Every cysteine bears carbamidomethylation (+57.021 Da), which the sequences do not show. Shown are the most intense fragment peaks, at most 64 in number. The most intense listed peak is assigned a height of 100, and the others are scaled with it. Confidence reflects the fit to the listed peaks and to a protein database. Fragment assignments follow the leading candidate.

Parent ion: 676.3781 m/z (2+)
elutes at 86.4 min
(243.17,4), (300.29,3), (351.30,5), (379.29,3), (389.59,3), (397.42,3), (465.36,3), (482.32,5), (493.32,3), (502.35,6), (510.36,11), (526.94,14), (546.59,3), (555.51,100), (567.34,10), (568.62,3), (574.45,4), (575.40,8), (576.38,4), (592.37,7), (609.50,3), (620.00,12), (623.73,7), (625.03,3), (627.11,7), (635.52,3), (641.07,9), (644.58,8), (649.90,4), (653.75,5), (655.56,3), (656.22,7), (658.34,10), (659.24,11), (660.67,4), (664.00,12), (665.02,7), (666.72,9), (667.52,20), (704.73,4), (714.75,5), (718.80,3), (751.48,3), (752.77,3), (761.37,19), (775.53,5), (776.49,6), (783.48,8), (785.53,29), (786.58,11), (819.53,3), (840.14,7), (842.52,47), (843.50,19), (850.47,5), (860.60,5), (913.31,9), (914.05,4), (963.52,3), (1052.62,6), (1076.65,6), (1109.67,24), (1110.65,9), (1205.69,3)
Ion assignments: y4+ 502.35; y7+ 785.53; y8+ 842.52; y10+ 1052.62; y10++ 526.94; y11+ 1109.67; y11++ 555.51; y12++ 620.00; b2+ 243.17; b3+ 300.29; b5+ 510.36; b6+ 567.34; b9+ 850.47; b10+ 963.52; b11+ 1076.65; b12+ 1205.69; b4-H2O+ 379.29; a5+ 482.32; precursor-H2O++ 667.52; y7+ iso1 786.58; y8+ iso1 843.50; y11+ iso1 1110.65
Matches:
- IEGPIGPGELIEK 99%
Chemical formula: C61H102N14O20; Mass error: +1.6 ppm; Share of listed intensity explained: 59%; Bond coverage: 9 of 12; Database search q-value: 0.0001; Precursor neutral mass: 1350.742 Da; Order not fixed by the main ion series: P4-I5, P7-E9

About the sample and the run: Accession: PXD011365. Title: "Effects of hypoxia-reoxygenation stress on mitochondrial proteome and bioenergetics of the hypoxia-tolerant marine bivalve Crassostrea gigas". Sample species: Magallana gigas. Recorded for this sample: material: gill mitochondria; extract: phosphoprotein-enriched mitochondrial proteins. Digestion of the proteins employed trypsin. Method used for fragmentation: CID. Fragments were measured at unit resolution, so match them within 0.5 m/z.